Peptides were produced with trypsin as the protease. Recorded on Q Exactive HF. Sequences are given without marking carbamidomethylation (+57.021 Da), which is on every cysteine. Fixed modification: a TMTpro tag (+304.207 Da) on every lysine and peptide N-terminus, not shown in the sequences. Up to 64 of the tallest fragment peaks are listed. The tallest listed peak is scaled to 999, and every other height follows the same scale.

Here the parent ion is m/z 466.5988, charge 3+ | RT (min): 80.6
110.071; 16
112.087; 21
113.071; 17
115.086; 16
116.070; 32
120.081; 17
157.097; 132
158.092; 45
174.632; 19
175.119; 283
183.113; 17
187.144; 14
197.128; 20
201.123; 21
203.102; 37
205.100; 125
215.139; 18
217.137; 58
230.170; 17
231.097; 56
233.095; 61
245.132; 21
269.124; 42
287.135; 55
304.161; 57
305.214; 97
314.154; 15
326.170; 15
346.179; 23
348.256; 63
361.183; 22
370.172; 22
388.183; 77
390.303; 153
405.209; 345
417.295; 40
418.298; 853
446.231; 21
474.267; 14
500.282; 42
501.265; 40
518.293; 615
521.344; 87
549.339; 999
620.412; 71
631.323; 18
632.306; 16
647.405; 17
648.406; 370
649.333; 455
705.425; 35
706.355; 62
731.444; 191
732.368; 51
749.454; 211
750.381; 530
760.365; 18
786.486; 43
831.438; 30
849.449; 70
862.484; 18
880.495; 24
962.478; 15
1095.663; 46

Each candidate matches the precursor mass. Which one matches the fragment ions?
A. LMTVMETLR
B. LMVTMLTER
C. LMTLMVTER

Choice B (LMVTMLTER).

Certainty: 0.99
Peak identities: 175.119 -> y1 +R, 304.161 -> y2 +E, 405.209 -> y3 +T, 518.293 -> y4 +L, 649.333 -> y5 +M, 750.381 -> y6 +T, 849.449 -> y7 +V, 418.298 -> b1 +L, 549.339 -> b2 +M, 648.406 -> b3 +V, 749.454 -> b4 +T, 880.495 -> b5 +M, 158.092 -> y1-NH3, 287.135 -> y2-NH3, 388.183 -> y3-NH3, 500.282 -> y4-H2O, 501.265 -> y4-NH3, 631.323 -> y5-H2O, 632.306 -> y5-NH3, 732.368 -> y6-H2O, 831.438 -> y7-H2O, 962.478 -> y8-H2O, 731.444 -> b4-H2O, 862.484 -> b5-H2O, 390.303 -> a1, 521.344 -> a2, 620.412 -> a3, 183.113 -> VT-H2O internal, 187.144 -> LT-CO internal, 197.128 -> LT-H2O internal, 201.123 -> VT internal, 203.102 -> TE-CO internal, 205.100 -> TM-CO internal, 215.139 -> LT internal, 217.137 -> ML-CO internal, 231.097 -> TE internal, 233.095 -> TM internal, 245.132 -> ML internal, 346.179 -> TML internal, 112.087 -> immonium R-NH3, 305.214 -> cleaved tag